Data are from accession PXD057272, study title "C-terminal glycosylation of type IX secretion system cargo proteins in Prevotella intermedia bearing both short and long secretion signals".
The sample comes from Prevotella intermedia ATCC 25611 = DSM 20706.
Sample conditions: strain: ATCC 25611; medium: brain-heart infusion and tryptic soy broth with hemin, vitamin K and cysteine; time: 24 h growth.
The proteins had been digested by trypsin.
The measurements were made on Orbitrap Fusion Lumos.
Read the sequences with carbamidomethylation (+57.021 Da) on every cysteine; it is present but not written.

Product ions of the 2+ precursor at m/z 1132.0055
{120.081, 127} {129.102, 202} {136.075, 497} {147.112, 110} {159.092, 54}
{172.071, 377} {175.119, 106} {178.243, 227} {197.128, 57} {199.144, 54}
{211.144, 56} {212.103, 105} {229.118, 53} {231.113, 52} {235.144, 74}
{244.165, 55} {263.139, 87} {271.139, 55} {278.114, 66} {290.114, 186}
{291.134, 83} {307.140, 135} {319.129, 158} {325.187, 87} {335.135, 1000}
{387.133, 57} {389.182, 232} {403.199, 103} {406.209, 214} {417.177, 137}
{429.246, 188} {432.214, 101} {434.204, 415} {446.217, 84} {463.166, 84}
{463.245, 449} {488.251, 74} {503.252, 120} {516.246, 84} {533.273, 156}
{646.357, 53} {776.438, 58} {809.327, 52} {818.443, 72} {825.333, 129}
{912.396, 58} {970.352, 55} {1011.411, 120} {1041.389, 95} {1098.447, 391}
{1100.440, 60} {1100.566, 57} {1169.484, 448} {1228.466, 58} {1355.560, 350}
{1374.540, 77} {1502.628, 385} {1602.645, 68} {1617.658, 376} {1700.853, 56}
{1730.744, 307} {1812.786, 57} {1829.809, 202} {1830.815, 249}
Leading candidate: GNYVVLDFWASWCSDCRK
Match confidence: 99%
Modifications: only the fixed ones
Molecular formula: C101H143N27O29S2
Bonds covered: 13 of 17
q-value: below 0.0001
Order taken from the database: G1-N2, C13-D15, C16-R17
Fragment matches:
mz,ion
147.112,y1
463.245,y3
825.333,y6
1011.411,y7
1098.447,y8
1169.484,y9
1355.560,y10
1502.628,y11
1617.658,y12
809.327,y12^2+
1730.744,y13
1829.809,y14
172.071,b2
335.135,b3
434.204,b4
533.273,b5
646.357,b6
129.102,y1-H2O
446.217,y3-NH3
1812.786,y14-NH3
417.177,b4-NH3
516.246,b5-NH3
307.140,a3
406.209,a4
199.144,internal VV
229.118,internal LD
235.144,internal YV-CO
263.139,internal YV
278.114,internal NY
120.081,F immonium
136.075,Y immonium
159.092,W immonium
1830.815,y14 M+1